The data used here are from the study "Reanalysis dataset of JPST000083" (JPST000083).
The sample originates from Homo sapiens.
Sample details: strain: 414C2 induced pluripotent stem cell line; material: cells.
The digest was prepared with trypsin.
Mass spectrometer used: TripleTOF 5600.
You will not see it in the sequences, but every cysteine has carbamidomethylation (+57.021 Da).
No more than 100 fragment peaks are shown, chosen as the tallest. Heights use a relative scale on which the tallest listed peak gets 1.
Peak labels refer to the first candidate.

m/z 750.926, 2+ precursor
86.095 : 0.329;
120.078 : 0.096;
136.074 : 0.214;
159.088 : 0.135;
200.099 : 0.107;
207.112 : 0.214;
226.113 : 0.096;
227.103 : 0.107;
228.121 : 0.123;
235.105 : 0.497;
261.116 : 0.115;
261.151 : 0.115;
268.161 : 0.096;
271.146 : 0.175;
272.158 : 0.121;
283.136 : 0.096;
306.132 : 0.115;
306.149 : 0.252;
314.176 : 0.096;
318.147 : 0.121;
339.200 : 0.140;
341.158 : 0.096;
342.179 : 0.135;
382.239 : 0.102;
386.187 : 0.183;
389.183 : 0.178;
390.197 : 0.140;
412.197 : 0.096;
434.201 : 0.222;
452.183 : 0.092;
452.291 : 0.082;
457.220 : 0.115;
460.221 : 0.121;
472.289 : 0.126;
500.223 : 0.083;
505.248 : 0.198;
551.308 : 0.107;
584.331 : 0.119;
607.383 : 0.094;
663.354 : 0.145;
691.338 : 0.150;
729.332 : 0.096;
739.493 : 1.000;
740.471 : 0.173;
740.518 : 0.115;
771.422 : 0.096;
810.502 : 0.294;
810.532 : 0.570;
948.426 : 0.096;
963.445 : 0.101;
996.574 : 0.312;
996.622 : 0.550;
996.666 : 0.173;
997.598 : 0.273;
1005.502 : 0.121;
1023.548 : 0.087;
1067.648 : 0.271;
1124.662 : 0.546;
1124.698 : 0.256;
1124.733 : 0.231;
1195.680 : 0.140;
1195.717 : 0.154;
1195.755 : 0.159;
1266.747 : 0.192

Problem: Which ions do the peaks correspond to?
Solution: 86.095 = immonium L/I, 136.074 = immonium Y, 207.112 = a2, 235.105 = b2, 271.146 = int. AAGA, 306.149 = b3, 386.187 = int. AGAW, 434.201 = b5, 452.291 = int. PAVAL, 505.248 = b6, 691.338 = b7, 739.493 = y7, 810.532 = y8, 996.622 = y9, 1067.648 = y10, 1124.662 = y11, 1195.717 = y12, 1266.747 = y13

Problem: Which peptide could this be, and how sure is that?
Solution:
#1 AYAAGAWAPAVALLR (99%)

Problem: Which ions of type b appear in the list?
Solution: b2, b3, b5, b6 and b7.